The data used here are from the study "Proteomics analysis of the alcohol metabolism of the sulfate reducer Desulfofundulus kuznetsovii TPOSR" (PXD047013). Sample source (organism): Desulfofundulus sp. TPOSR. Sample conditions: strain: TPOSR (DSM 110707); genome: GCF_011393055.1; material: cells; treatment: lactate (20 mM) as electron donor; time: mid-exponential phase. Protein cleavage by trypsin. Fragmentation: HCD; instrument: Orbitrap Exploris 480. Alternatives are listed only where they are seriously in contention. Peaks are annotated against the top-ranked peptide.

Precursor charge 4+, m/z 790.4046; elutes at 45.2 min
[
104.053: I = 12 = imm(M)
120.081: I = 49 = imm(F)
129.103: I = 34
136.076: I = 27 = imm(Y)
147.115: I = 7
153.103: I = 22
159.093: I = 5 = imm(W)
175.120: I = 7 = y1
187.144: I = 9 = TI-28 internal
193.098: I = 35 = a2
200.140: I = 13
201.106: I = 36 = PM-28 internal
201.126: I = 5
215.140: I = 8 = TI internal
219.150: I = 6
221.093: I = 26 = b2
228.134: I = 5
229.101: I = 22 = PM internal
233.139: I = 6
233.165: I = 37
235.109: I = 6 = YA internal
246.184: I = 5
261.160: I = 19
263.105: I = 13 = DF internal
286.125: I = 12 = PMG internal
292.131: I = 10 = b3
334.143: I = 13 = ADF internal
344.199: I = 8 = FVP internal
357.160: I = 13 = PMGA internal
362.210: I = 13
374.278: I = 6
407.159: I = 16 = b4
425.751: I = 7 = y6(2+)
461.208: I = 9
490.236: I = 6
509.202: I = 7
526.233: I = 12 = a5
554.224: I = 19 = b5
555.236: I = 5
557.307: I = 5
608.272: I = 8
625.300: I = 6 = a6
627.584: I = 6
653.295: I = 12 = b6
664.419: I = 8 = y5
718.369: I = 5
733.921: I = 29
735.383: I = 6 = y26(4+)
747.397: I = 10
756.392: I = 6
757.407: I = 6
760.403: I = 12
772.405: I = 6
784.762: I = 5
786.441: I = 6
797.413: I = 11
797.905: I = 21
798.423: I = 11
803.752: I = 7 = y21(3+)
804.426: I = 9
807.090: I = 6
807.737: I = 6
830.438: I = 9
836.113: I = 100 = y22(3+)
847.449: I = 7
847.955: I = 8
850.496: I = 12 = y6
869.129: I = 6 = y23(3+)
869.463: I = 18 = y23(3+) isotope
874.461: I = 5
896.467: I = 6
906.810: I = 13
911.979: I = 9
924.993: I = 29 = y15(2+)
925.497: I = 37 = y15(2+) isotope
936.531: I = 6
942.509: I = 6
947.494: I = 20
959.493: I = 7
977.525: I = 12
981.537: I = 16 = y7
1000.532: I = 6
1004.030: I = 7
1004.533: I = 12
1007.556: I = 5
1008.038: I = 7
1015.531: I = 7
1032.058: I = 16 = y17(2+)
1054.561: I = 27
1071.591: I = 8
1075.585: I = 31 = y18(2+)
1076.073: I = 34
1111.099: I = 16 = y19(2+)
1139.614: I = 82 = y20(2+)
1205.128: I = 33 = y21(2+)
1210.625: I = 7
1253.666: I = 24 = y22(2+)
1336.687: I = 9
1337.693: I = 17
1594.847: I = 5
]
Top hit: GYADFVPMGASTIPLRGSEDIMWTIKFR
Assignment confidence: very strong
Modifications: none
Molecular formula: C144H220N36O40S2
Calculated monoisotopic mass: 3157.5729 Da
Matched intensity: 57%
Bond coverage: 15 of 27
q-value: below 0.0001
From protein: Dissimilatory adenylylsulfate reductase beta subunit (SAMN02745219_03057, A0A1M6L4Y0)
Protein positions: 66-93
Neutral mass: 3157.589 Da
Order taken from the database: G1-Y2, T12-I13, P14-I21, T24-F27